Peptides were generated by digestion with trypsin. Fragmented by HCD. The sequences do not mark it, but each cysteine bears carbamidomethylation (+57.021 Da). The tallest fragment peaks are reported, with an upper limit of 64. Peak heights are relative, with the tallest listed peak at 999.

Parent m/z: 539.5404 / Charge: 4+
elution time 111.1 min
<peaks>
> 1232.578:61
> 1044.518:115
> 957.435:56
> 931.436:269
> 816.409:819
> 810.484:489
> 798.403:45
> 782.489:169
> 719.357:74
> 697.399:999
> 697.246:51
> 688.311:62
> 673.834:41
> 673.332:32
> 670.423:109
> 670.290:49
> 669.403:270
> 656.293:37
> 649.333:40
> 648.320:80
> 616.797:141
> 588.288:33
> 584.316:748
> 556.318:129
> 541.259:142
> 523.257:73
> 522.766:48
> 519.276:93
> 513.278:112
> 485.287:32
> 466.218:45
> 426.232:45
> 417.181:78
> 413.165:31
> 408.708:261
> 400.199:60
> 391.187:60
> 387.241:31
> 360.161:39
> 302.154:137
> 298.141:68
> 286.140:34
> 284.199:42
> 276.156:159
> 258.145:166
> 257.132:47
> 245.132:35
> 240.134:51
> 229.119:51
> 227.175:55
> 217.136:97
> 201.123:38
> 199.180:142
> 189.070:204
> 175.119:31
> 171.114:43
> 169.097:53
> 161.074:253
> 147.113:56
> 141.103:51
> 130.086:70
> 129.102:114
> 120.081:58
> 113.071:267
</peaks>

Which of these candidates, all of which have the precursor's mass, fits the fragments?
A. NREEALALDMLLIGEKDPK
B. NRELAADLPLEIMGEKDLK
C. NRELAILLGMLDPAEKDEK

Candidate C: NRELAILLGMLDPAEKDEK.

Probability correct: 0.99
Marked peaks:
m/z 697.399: b6
m/z 816.409: y7
m/z 584.316: b5
m/z 810.484: b7
m/z 669.403: a6
m/z 931.436: y8
m/z 408.708: y7++
m/z 161.074: GM-CO internal
m/z 189.070: GM internal
m/z 782.489: a7
m/z 258.145: y2-H2O
m/z 276.156: y2
m/z 541.259: PAEKD internal
m/z 199.180: IL-CO internal
m/z 616.797: y11++
m/z 302.154: LGM internal
m/z 556.318: b10++
m/z 1044.518: y9
m/z 129.102: y1-H2O
m/z 513.278: b4
m/z 217.136: ML-CO internal
m/z 519.276: y4
m/z 648.320: y5
m/z 417.181: GMLD internal
m/z 719.357: y6
m/z 130.086: y1-NH3
m/z 298.141: PAE internal
m/z 1232.578: y11
m/z 391.187: y3
m/z 400.199: b3
m/z 147.113: y1
m/z 227.175: IL internal
m/z 169.097: PA internal
m/z 229.119: LD internal
m/z 141.103: PA-CO internal
m/z 522.766: y9++
m/z 426.232: PAEK internal
m/z 798.403: y7-H2O
m/z 466.218: y8++
m/z 171.114: LG internal
m/z 284.199: LLG internal
m/z 673.834: y12++ iso1
m/z 360.161: MLD internal
m/z 201.123: LD-CO internal
m/z 245.132: ML internal
m/z 588.288: y10++
m/z 673.332: y12++
m/z 413.165: DPAE internal